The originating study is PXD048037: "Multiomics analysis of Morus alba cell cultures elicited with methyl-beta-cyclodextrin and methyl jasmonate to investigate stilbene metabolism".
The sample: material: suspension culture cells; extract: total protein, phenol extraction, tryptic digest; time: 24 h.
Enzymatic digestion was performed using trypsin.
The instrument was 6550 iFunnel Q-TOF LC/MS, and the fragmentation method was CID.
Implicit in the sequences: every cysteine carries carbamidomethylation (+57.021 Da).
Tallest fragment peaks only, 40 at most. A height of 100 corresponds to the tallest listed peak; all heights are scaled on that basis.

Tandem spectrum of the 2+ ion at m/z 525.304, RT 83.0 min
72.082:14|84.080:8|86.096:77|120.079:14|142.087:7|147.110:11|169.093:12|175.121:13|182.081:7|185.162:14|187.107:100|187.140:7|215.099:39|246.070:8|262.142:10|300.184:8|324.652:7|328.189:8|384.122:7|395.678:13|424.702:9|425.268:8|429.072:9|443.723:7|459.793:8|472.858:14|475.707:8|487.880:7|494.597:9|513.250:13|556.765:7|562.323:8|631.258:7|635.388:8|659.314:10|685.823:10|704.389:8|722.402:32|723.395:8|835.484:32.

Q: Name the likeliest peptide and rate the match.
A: DVISLIFDK
Conf.: good, 90%

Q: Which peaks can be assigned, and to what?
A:
imm. V: 72.082
imm. K-NH3: 84.080
imm. L/I: 86.096
imm. F: 120.079
y1: 147.110
a2: 187.107
b2: 215.099
y2: 262.142
a3: 300.184
b3: 328.189
y5: 635.388
y6-H2O: 704.389
y6: 722.402
y7: 835.484

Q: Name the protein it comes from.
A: Eukaryotic initiation factor iso-4F subunit p82-34 (L484_013957, W9QV55, Morus notabilis), residues 260 to 268.

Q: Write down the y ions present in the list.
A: y1, y2, y5, y6 and y7.

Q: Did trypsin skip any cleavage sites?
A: No site was missed.